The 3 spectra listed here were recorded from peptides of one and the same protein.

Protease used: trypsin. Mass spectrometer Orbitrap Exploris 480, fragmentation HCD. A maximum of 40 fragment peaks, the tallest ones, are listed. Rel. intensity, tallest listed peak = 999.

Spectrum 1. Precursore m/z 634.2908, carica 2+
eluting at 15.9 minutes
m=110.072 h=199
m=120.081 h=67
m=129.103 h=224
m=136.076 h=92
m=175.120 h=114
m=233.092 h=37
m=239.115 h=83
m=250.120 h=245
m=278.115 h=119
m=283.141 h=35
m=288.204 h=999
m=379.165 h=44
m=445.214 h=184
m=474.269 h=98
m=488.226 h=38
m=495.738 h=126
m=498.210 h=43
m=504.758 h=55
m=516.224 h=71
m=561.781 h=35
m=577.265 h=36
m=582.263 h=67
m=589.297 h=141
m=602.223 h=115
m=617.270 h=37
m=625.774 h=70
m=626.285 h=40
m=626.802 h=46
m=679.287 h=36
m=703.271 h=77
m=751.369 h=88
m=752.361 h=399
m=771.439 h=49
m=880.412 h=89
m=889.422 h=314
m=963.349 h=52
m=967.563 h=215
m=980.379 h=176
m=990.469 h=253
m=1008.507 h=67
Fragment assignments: 175.12 (y1); 288.20 (y2); 474.27 (y4); 589.30 (y5); 752.36 (y6); 889.42 (y7); 445.21 (y7^2+); 990.47 (y8); 495.74 (y8^2+); 577.27 (y9^2+); 278.12 (b2); 379.17 (b3); 516.22 (b4); 679.29 (b5); 980.38 (b8); 498.21 (b4-H2O); 963.35 (b8-NH3); 250.12 (a2); 488.23 (a4); 625.77 (p-NH3^2+); 239.12 (int TH); 110.07 (H immonium); 136.08 (Y immonium)
Hits:
#1 NYTHYDADIR: 99%

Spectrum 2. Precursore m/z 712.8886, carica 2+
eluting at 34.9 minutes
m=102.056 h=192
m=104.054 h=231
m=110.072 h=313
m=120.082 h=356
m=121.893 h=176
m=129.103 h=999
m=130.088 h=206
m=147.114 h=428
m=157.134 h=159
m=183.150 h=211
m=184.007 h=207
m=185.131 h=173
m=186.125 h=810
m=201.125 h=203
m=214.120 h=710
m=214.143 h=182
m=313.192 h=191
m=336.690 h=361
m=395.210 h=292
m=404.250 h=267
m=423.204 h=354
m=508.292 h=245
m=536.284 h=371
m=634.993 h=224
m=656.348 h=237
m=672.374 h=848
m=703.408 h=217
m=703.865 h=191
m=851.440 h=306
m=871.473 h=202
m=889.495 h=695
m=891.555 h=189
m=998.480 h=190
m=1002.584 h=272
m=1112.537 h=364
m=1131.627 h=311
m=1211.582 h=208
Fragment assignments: 147.11 (y1); 404.25 (y4); 703.41 (y6); 889.50 (y7); 1002.58 (y8); 656.35 (y11^2+); 423.20 (b4); 536.28 (b5); 129.10 (y1-H2O); 130.09 (y1-NH3); 871.47 (y7-H2O); 508.29 (a5); 110.07 (H immonium)
Hits:
#1 IGDHIWWISGLK: 90%

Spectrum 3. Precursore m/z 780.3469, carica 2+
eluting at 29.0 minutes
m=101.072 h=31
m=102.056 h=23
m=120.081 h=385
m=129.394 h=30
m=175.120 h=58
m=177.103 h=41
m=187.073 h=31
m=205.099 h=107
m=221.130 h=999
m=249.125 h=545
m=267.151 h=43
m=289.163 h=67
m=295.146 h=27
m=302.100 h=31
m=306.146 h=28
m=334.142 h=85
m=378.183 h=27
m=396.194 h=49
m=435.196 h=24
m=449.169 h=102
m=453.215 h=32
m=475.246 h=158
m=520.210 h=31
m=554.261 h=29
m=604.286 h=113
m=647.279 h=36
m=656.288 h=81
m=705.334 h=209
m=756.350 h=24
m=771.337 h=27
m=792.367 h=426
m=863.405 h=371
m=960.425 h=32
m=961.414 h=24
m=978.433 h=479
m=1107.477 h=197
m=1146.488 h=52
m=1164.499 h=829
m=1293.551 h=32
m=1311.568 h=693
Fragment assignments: 175.12 (y1); 289.16 (y2); 475.25 (y3); 604.29 (y4); 705.33 (y5); 792.37 (y6); 863.41 (y7); 978.43 (y8); 1107.48 (y9); 1164.50 (y10); 1311.57 (y11); 656.29 (y11^2+); 249.13 (b2); 396.19 (b3); 453.22 (b4); 960.43 (y8-H2O); 961.41 (y8-NH3); 1146.49 (y10-H2O); 1293.55 (y11-H2O); 647.28 (y11-H2O^2+); 378.18 (b3-H2O); 221.13 (a2); 771.34 (p-H2O^2+); 177.10 (int FG-CO); 187.07 (int GE); 205.10 (int FG); 267.15 (int FF-CO); 295.15 (int FF); 302.10 (int GED); 334.14 (int FGE); 449.17 (int FGED); 102.06 (E immonium); 120.08 (F immonium)
Hits:
#1 TFFGEDASTEWNR: 99%

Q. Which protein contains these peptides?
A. NAD-dependent epimerase (C3Y92_03590, A0A4P6HGZ1, Solidesulfovibrio carbinolicus).

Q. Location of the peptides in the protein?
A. TFFGEDASTEWNR (38-50), NYTHYDADIR (59-68), IGDHIWWISGLK (311-322).

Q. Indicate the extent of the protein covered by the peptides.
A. They account for 35 of the protein's 355 residues (10%).